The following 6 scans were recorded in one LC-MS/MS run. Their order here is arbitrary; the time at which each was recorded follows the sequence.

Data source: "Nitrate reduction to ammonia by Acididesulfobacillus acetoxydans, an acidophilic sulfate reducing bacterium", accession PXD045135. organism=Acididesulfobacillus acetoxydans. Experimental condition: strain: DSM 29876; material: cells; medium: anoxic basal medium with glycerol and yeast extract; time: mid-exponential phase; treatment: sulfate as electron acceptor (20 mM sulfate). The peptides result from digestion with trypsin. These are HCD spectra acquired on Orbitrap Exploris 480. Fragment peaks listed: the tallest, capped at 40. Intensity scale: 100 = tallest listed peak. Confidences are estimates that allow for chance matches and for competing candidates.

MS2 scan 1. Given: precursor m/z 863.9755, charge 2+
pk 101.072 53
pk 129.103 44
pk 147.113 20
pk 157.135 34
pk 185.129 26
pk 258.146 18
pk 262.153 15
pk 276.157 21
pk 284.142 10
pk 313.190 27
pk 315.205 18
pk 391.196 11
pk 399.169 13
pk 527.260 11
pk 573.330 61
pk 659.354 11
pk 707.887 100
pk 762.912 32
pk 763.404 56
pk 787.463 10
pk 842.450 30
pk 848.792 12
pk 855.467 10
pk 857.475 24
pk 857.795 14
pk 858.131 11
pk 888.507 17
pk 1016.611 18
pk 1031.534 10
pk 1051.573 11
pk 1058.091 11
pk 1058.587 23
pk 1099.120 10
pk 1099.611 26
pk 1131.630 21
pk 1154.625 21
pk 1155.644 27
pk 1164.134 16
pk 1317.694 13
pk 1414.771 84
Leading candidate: AIQPWDKTTLPSIEK (firm)
Peak identities: {"Q immonium": 101.072, "y1-H2O": 129.103, "y1": 147.113, "a2": 157.135, "b2": 185.129, "y2-H2O": 258.146, "y2": 276.157, "internal PW": 284.142, "b3": 313.190, "internal PWD": 399.169, "internal PWDK": 527.260, "y5": 573.330, "y11 2+": 659.354, "y12 2+": 707.887, "y13-H2O 2+": 762.912, "y13-NH3 2+": 763.404, "y7": 787.463, "p-NH3 2+": 855.467, "y8": 888.507, "y9": 1016.611, "y10": 1131.630, "b10": 1154.625, "y11": 1317.694, "y12": 1414.771}
tR = 29.5 min

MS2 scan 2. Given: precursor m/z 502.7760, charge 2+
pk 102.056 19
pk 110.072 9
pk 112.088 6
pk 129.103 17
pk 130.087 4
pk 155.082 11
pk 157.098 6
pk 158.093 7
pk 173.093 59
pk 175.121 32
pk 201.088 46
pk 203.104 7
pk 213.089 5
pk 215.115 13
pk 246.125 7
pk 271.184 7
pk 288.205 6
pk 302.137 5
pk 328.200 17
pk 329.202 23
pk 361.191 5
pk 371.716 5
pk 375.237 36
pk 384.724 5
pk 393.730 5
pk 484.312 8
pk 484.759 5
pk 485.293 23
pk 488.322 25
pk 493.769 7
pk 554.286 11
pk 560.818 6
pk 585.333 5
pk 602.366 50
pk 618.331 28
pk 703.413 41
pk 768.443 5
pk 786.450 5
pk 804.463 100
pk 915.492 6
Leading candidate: AETTNISIR (firm)
Peak identities: {"E immonium": 102.056, "R-NH3 immonium": 112.088, "y1-NH3": 158.093, "a2": 173.093, "y1": 175.121, "b2": 201.088, "internal TT": 203.104, "y2": 288.205, "b3": 302.137, "y3": 375.237, "y7-H2O 2+": 393.730, "y4": 488.322, "p-H2O 2+": 493.769, "y5": 602.366, "y6": 703.413, "y7-H2O": 786.450, "y7": 804.463, "y8-H2O": 915.492}
tR = 12.1 min

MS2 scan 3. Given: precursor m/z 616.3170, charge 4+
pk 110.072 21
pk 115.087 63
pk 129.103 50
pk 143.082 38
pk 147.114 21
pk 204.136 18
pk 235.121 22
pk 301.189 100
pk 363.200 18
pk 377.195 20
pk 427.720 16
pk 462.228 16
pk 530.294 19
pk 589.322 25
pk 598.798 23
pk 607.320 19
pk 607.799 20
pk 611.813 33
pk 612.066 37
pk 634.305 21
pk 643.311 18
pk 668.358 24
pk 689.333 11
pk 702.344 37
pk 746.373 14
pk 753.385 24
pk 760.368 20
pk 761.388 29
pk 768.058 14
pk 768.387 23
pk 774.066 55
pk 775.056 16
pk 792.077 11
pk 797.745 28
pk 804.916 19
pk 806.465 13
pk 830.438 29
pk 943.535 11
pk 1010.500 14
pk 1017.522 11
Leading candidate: AAGYRPHTSWSAPHIKGN(+0.98)GATPGK (good)
Peak identities: {"H immonium": 110.072, "a2": 115.087, "y1-H2O": 129.103, "b2": 143.082, "y1": 147.114, "y2": 204.136, "internal PH": 235.121, "y3": 301.189, "b7 2+": 377.195, "b8 2+": 427.720, "b9-H2O 2+": 462.228, "y6": 530.294, "y12 2+": 589.322, "b11 2+": 607.799, "p-H2O 4+": 611.813, "p-NH3 4+": 612.066, "b12-H2O 2+": 634.305, "b12 2+": 643.311, "y14 2+": 668.358, "y8": 702.344, "b7": 753.385, "b14 2+": 760.368, "y22 3+": 774.066, "y23 3+": 797.745, "y16 2+": 804.916, "y9": 830.438, "y10": 943.535}
tR = 13.1 min

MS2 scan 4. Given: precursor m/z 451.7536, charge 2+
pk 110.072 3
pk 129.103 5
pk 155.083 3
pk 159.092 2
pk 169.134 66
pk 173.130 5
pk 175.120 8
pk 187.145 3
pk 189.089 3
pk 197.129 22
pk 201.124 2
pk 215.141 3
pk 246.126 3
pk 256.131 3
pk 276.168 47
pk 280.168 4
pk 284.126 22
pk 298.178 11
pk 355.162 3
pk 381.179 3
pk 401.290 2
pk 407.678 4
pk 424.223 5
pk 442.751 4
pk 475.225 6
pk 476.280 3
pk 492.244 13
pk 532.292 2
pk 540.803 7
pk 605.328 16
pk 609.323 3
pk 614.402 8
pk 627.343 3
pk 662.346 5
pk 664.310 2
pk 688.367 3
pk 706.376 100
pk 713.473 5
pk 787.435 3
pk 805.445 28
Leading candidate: PVTITDTR (firm)
Peak identities: {"a2": 169.134, "internal VT-CO": 173.130, "y1": 175.120, "internal TI-CO": 187.145, "b2": 197.129, "internal VT": 201.124, "internal TI": 215.141, "y2": 276.168, "b3-H2O": 280.168, "b3": 298.178, "p-H2O 2+": 442.751, "y4": 492.244, "y5": 605.328, "b6-H2O": 609.323, "b6": 627.343, "y6-H2O": 688.367, "y6": 706.376, "y7-H2O": 787.435, "y7": 805.445}
tR = 20.3 min

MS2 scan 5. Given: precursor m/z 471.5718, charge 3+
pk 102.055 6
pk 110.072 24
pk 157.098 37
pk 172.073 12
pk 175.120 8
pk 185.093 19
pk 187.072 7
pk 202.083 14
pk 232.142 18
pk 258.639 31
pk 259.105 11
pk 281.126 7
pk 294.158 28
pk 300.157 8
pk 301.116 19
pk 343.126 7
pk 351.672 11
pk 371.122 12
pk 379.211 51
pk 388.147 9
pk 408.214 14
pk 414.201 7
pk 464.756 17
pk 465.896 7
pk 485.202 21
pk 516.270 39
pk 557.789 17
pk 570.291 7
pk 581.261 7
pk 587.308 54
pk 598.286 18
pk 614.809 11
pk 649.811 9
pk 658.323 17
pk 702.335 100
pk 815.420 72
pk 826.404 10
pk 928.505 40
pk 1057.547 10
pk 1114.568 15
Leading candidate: PSNGELLDAHFGR (firm)
Peak identities: {"E immonium": 102.055, "H immonium": 110.072, "a2": 157.098, "internal NG": 172.073, "y1": 175.120, "b2": 185.093, "internal GE": 187.072, "internal SN": 202.083, "y2": 232.142, "y4 2+": 258.639, "internal SNG": 259.105, "b3-H2O": 281.126, "y5 2+": 294.158, "internal GEL": 300.157, "internal NGE": 301.116, "y6 2+": 351.672, "y3": 379.211, "internal SNGE": 388.147, "y7 2+": 408.214, "internal NGEL": 414.201, "y8 2+": 464.756, "p-NH3 3+": 465.896, "b5": 485.202, "y4": 516.270, "y10 2+": 557.789, "a6": 570.291, "b6-NH3": 581.261, "y5": 587.308, "b6": 598.286, "y11 2+": 614.809, "y12-NH3 2+": 649.811, "y12 2+": 658.323, "y6": 702.335, "y7": 815.420, "b8": 826.404, "y8": 928.505, "y9": 1057.547, "y10": 1114.568}
tR = 28.4 min

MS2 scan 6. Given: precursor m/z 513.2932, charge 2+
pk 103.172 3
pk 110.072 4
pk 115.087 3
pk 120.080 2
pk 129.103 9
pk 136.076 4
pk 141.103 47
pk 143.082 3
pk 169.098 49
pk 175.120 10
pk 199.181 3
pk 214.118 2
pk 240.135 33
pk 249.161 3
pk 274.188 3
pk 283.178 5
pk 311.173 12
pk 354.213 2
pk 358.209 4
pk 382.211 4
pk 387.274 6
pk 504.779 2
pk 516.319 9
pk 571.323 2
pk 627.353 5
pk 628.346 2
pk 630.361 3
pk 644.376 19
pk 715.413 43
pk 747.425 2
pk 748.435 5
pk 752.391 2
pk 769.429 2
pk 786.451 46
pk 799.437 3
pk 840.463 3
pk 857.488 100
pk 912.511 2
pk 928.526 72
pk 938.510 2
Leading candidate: PAAAAQELVR (firm)
Peak identities: {"internal AA-CO": 115.087, "a2": 141.103, "internal AA": 143.082, "b2": 169.098, "y1": 175.120, "internal AAA": 214.118, "b3": 240.135, "y2": 274.188, "a4": 283.178, "b4": 311.173, "a5": 354.213, "y6 2+": 358.209, "b5": 382.211, "y3": 387.274, "p-NH3 2+": 504.779, "y4": 516.319, "y5-NH3": 627.353, "y5": 644.376, "y6": 715.413, "b8": 752.391, "y7-NH3": 769.429, "y7": 786.451, "y8-NH3": 840.463, "y8": 857.488, "y9": 928.526}
tR = 20.4 min